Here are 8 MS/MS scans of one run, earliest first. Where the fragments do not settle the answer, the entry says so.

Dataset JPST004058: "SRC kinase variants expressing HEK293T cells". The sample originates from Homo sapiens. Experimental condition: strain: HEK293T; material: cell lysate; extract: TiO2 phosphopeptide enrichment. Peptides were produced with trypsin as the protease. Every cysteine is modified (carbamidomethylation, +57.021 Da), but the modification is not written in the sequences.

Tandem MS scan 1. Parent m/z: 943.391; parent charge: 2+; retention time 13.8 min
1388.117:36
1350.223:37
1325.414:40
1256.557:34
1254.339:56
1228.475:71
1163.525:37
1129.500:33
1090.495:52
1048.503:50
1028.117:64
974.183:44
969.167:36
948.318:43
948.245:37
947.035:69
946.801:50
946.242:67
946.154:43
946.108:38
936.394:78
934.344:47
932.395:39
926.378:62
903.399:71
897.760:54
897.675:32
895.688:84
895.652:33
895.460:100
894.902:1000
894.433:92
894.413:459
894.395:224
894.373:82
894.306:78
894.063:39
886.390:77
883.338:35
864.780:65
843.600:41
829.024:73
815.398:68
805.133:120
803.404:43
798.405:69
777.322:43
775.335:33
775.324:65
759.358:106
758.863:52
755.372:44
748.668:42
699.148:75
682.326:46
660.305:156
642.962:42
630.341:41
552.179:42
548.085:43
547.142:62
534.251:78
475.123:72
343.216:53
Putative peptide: SDSRAQAVS[Phospho]EDAGGNEGR
Estimated confidence: uncertain, 50%
Runners-up: S[Phospho]DSRAQAVSEDAGGNEGR [outside chance, 10%]
Assigned peaks (first sequence): {"660.305": "y7", "775.335": "y8", "815.398": "b8", "894.395": "p-H3PO4 2+", "1256.557": "b13-H3PO4"}

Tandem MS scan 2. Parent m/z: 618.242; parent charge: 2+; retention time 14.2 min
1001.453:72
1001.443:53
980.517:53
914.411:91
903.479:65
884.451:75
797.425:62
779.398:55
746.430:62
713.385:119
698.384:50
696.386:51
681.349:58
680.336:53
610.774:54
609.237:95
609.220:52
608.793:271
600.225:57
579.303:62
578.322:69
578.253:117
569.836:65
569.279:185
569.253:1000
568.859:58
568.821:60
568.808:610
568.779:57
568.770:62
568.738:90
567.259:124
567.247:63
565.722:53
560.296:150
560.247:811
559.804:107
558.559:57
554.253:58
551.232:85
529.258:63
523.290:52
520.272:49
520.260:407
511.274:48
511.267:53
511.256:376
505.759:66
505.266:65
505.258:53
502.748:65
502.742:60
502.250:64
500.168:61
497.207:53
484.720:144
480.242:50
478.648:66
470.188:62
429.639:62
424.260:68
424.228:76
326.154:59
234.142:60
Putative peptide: HS[Phospho]SSVSLSS[Phospho]GK
Estimated confidence: outside chance, 30%
Runners-up: HS[Phospho]SSVSLS[Phospho]SGK [outside chance, 30%]; HSS[Phospho]SVSLSS[Phospho]GK [outside chance, 5%]; HSS[Phospho]SVSLS[Phospho]SGK [outside chance, 5%]
Assigned peaks (first sequence): {"560.296": "y6-H3PO4", "567.247": "b6-H3PO4", "569.253": "p-H3PO4 2+", "609.237": "p-H2O 2+", "680.336": "b7-H3PO4"}

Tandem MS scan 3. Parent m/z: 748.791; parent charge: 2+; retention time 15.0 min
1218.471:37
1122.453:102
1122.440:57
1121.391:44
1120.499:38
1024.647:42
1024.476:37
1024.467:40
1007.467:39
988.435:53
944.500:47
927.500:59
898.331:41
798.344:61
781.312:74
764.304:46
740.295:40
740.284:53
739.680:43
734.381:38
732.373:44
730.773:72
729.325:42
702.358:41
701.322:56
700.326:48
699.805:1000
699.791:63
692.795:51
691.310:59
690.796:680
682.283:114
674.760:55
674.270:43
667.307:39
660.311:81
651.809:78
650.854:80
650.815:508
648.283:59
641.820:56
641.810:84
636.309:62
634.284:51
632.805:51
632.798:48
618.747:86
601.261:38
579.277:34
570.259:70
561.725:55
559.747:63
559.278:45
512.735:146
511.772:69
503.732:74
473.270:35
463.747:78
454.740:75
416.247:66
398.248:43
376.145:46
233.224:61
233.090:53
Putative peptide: MENPKES[Phospho]SSS[Phospho]LK
Estimated confidence: uncertain, 40%
Runners-up: MENPKES[Phospho]SS[Phospho]SLK [outside chance, 35%]; MENPKES[Phospho]S[Phospho]SSLK [outside chance, 15%]
Assigned peaks (first sequence): {"416.247": "y4-H3PO4", "512.735": "y9-H3PO4 2+", "561.725": "y9 2+", "601.261": "y5", "618.747": "y10 2+", "634.284": "y11-H3PO4 2+", "674.270": "y11-H2O 2+", "674.760": "y11-NH3 2+", "699.805": "p-H3PO4 2+", "729.325": "b6", "740.284": "p-NH3 2+", "798.344": "b7-H3PO4", "1024.467": "y9-H3PO4", "1122.453": "y9", "1218.471": "y10-H2O"}

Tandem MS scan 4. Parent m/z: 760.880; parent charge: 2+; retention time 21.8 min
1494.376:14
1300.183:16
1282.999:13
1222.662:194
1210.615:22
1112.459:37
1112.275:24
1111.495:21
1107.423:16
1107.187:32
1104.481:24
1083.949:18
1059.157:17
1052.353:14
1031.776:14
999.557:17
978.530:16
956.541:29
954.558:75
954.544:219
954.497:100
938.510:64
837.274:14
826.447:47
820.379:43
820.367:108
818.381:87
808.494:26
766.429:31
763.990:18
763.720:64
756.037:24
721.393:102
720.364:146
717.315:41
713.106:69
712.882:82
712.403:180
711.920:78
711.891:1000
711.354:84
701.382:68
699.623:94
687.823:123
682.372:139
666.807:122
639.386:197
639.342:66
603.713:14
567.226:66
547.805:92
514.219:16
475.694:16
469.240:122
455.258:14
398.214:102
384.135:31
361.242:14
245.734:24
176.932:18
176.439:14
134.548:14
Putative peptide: SIGAAS[Phospho]PRPQSLEK
Estimated confidence: probable, 85%
Residues whose order the peaks leave open: S1-S6, P7-R8, P9-E13
Assigned peaks: {"469.240": "b6-H3PO4", "547.805": "y10-H3PO4 2+", "567.226": "b6", "687.823": "b13 2+", "701.382": "y6", "711.891": "p-H3PO4 2+", "820.367": "b8", "954.544": "y8", "1222.662": "y12-H3PO4"}

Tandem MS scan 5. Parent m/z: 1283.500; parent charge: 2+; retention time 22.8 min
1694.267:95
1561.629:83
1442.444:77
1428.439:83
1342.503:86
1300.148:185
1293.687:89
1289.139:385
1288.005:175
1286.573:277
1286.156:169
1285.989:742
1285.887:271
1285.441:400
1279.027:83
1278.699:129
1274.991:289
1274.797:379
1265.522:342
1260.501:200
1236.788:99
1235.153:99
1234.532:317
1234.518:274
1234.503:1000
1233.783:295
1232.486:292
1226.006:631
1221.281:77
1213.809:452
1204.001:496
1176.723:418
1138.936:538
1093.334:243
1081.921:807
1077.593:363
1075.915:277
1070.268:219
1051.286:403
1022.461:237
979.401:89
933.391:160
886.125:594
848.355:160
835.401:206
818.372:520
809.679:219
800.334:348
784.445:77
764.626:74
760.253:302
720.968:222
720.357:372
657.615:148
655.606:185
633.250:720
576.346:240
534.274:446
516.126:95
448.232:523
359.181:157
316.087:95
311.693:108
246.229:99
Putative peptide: GTMDDISQEEGSSQGEDSVS[Phospho]GSQR
Estimated confidence: outside chance, 15%
Runners-up: GTMDDISQEEGSS[Phospho]QGEDSVSGSQR [outside chance, 10%]; GTMDDISQEEGS[Phospho]SQGEDSVSGSQR [outside chance, 10%]; GTMDDISQEEGSSQGEDSVSGS[Phospho]QR [outside chance, 10%]
Assigned peaks (first sequence): {"633.250": "b6", "800.334": "y7", "848.355": "b8", "1138.936": "y21 2+", "1232.486": "b12-H2O", "1234.503": "p-H3PO4 2+", "1274.991": "p-NH3 2+"}

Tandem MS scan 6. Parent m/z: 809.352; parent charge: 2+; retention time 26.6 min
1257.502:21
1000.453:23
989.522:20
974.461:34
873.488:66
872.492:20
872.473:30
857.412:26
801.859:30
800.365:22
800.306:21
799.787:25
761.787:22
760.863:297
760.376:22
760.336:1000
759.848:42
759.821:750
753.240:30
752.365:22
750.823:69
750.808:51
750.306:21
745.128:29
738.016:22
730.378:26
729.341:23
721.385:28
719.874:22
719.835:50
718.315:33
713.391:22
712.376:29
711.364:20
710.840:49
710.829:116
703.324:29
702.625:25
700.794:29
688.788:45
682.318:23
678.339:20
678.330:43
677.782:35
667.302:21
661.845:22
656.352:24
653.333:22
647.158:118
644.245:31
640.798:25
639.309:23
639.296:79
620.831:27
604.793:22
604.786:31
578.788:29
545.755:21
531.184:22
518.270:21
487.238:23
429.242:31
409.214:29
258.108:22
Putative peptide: IES[Phospho]PHPVDWNDTK
Estimated confidence: probable, 90%
Residues whose order the peaks leave open: I1-S3, P4-H5, P6-K13
Assigned peaks: {"409.214": "b4-H3PO4", "531.184": "int(DWND)", "604.786": "y10 2+", "639.296": "y11-H3PO4 2+", "644.245": "b5", "760.336": "y6-H2O", "760.376": "p-H3PO4 2+", "857.412": "b8-H3PO4", "974.461": "y8"}

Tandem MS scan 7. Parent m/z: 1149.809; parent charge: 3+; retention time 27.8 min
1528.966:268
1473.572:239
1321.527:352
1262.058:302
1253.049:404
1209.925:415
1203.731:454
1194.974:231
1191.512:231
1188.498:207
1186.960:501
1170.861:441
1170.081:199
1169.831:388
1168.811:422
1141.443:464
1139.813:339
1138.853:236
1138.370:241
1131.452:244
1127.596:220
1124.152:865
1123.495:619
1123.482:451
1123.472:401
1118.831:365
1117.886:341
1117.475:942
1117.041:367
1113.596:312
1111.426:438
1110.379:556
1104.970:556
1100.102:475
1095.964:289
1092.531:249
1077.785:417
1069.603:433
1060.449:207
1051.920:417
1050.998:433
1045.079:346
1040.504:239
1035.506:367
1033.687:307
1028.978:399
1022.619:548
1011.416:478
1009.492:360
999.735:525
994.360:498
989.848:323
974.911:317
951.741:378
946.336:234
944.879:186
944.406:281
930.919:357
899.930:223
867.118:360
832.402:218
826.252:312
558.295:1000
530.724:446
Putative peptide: REESPMDVDQPS[Phospho]PSAQDTQSIAS[Phospho]DGTPQGEK
Estimated confidence: outside chance, 15%
Runners-up: REESPMDVDQPS[Phospho]PSAQDTQS[Phospho]IASDGTPQGEK [outside chance, 5%]; REESPMDVDQPSPSAQDTQS[Phospho]IAS[Phospho]DGTPQGEK [outside chance, 5%]; REESPMDVDQPS[Phospho]PSAQDTQSIASDGT[Phospho]PQGEK [outside chance, 5%]
Assigned peaks (first sequence): {"558.295": "y5", "944.406": "b8", "1194.974": "y22 2+", "1253.049": "y24-H3PO4 2+", "1473.572": "y27 2+"}

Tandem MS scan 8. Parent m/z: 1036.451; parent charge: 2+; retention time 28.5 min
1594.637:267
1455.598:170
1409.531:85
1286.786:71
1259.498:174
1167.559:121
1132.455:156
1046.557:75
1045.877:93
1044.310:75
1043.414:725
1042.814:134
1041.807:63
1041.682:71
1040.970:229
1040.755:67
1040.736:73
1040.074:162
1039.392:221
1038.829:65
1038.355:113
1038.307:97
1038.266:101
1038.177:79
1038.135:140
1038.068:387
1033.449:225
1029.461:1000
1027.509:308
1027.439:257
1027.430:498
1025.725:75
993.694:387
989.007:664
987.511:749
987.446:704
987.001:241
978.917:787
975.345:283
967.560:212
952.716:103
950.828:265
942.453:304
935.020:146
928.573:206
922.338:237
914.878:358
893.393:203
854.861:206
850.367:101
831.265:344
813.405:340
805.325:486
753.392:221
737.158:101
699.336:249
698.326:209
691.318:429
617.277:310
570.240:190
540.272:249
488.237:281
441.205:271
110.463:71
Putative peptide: SLYVAEY[Phospho]HSEPVEDEKP
Estimated confidence: secure, 98%
Residues whose order the peaks leave open: S1-Y3, A5-H8, P11-V12, D14-E15
Assigned peaks: {"488.237": "y4", "570.240": "int(PVEDE)", "617.277": "y5", "698.326": "y6-H2O", "805.325": "y13 2+", "813.405": "y7", "854.861": "y14 2+", "914.878": "b15 2+", "942.453": "y8", "978.917": "b16 2+", "987.446": "p-H3PO4 2+", "1027.439": "p-H2O 2+", "1029.461": "y9", "1043.414": "b8", "1259.498": "b10", "1455.598": "b12"}